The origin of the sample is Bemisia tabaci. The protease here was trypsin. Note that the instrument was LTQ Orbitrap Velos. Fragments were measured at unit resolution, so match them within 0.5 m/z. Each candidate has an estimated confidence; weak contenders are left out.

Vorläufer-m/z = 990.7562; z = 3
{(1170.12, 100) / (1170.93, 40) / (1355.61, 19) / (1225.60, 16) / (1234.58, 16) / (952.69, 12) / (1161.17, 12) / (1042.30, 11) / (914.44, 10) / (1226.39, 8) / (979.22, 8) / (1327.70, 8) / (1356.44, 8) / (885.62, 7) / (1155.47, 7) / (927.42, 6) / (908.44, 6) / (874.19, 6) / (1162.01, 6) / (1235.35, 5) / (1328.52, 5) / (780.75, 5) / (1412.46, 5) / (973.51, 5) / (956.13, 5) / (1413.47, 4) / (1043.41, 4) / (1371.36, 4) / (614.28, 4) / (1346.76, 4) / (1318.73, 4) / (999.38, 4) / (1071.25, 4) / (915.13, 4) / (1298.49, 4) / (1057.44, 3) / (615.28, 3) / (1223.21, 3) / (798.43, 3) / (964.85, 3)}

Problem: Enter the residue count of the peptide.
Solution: Its length is 24 residues.

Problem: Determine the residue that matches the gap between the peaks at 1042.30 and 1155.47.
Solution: That is a gap of 113.17, so it matches leucine or isoleucine (L/I) (residue mass 113.08).

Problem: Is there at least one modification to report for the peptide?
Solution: Yes, specifically methylthio (MMTS) blocking on C12.

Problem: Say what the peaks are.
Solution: 798.43 = y6 | 927.42 = y7 +E | 1042.30 = y8 +D | 1155.47 = y9 +I | 999.38 = y16^2 | 1170.12 = y19^2 +PED | 1327.70 = y21^2 +WE | 1371.36 = y22^2 +S | 914.44 = y22^3 | 952.69 = y23^3 +N | 964.85 = b16^2 | 1355.61 = b22^2 | 1412.46 = b23^2 +N | 1043.41 = y8 isotope

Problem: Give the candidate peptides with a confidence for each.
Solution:
- DNSWEPEDHLSC(mmts)QDLIDEFFKDNK (very strong)